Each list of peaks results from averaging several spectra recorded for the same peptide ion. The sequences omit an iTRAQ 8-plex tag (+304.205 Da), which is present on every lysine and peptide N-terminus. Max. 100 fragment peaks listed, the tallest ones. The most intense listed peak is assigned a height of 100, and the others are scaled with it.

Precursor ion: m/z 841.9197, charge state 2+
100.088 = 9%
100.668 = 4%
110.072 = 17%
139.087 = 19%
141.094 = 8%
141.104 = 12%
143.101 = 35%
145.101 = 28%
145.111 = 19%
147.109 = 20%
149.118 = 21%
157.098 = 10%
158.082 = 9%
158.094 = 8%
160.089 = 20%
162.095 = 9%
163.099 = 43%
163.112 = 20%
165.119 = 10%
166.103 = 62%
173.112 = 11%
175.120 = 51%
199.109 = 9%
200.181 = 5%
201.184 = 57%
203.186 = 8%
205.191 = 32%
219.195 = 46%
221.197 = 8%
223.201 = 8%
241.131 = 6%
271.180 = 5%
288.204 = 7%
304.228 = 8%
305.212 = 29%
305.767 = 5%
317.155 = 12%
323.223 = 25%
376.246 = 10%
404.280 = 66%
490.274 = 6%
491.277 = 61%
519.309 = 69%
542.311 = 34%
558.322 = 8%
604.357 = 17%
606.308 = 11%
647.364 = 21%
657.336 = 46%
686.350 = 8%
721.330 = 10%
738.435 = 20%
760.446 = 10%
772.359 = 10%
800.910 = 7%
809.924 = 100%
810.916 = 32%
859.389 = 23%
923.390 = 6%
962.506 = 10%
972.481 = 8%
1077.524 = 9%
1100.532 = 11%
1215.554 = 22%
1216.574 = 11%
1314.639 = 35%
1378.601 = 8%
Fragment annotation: 158.094 y1-NH3; 175.120 y1; 305.212 tag ion; 404.280 b1; 519.309 b2; 542.311 y5-CH4SO; 606.308 y5; 647.364 b3; 657.336 y6-CH4SO; 721.330 y6; 760.446 b4; 772.359 y7-CH4SO; 809.924 precursor-CH4SO²⁺; 859.389 y8-CH4SO; 923.390 y8; 962.506 b6; 972.481 y9-CH4SO; 1077.524 b7; 1100.532 y10-CH4SO; 1215.554 y11-CH4SO; 1216.574 y11-CH4SO M+1
Candidate sequences:
1. VDQLSN(+0.98)DVNAM(+15.99)R, probability 99%
Mods: deamidation on N6 and oxidation on M11; Formula: C61[13C]7H115N20[15N]O26S; Bond coverage: 7 of 11; From protein: Major outer membrane lipoprotein Lpp (lpp, P69776); Position in protein: 41-52; Taxon: Escherichia coli; Residues the ladder does not order: S5-N6, V8-M11

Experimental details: Sample origin: Escherichia coli. These are HCD spectra.